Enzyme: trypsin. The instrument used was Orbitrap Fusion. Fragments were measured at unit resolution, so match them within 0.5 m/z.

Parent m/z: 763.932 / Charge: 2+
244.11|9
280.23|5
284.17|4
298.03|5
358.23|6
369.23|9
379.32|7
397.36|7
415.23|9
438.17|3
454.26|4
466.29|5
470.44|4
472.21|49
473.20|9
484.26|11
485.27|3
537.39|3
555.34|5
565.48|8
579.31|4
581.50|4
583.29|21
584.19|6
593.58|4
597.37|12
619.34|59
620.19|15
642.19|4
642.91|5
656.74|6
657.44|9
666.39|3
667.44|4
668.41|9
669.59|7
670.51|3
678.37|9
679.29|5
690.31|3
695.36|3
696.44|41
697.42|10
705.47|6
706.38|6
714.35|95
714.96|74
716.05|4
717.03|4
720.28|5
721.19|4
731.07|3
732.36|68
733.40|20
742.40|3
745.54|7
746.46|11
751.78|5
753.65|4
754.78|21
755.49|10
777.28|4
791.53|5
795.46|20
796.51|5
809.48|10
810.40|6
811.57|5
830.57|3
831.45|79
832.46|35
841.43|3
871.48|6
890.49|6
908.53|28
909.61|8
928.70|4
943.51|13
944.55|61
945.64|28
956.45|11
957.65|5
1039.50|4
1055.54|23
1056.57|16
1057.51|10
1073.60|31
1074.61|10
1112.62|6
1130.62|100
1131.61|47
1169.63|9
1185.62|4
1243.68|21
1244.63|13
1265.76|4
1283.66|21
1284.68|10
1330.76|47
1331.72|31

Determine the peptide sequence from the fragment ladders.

The 2+ precursor ion, m/z 763.932, has neutral mass 1525.849 Da.

y ladder from the C-terminus, baseline water + proton = 19.018:
y2 244.11: +225.09 = possibly K/Q + P
y3 358.23: +114.12 = N
y4 415.23: +57.00 = G
y5 472.21: +56.98 = G
y6 619.34: +147.13 = F
y7 732.36: +113.02 = L/I
y8 831.45: +99.09 = V
y9 944.55: +113.10 = L/I
y10 1073.60: +129.05 = E
y11 1130.62: +57.02 = G
y12 1243.68: +113.06 = L/I
y13 1330.76: +87.08 = S
From: last y ion; to: whole peptide (MH+); difference: 196.10 = possibly P + V

Series: b; read from: N-terminus; start: a proton (1.007):
b(n) 284.17: +283.16 = possibly P + W
b(n) 583.29: +299.12 = possibly L/I + W
b(n) 696.44: +113.15 = L/I
b(n) 795.46: +99.02 = V
b(n) 908.53: +113.07 = L/I
b(n) 1169.63: +261.10 = possibly C(+57.02) + T, or F + N, or M(+15.99) + N
b(n) 1283.66: +114.03 = N
MH+ less water exceeds the last b ion by 225.19, corresponding to possibly K/Q + P

The steps fix <196.10>SLGELVLFGGN<225.09>, where a mass stands for residues that they leave open. L = Leu or Ile.

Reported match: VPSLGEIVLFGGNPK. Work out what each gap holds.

VP weighs 196.121, for the gap of 196.10.
PK weighs 225.148, for the gap of 225.09.
Peptide mass: 1525.850 Da (calculated).

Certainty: 99%
Fragment matches: 244.11 (y2), 284.17 (b3), 358.23 (y3), 369.23 (a4), 379.32 (b4-H2O), 415.23 (y4), 472.21 (y5), 473.20 (y5 M+1), 537.39 (y10++), 555.34 (a6), 583.29 (b6), 584.19 (b6 M+1), 619.34 (y6), 620.19 (y6 M+1), 668.41 (a7), 678.37 (b7-H2O), 679.29 (b7-H2O M+1), 696.44 (b7), 697.42 (b7 M+1), 714.35 (y14++), 732.36 (y7), 733.40 (y7 M+1), 754.78 (prec-H2O++), 795.46 (b8), 796.51 (b8 M+1), 831.45 (y8), 832.46 (y8 M+1), 890.49 (b9-H2O), 908.53 (b9), 909.61 (b9 M+1), 944.55 (y9), 945.64 (y9 M+1), 1055.54 (b10 or y10-H2O), 1073.60 (y10), 1074.61 (y10 M+1), 1130.62 (y11), 1131.61 (y11 M+1), 1169.63 (b12), 1243.68 (y12), 1244.63 (y12 M+1), 1265.76 (b13-H2O), 1283.66 (b13), 1284.68 (b13 M+1), 1330.76 (y13), 1331.72 (y13 M+1)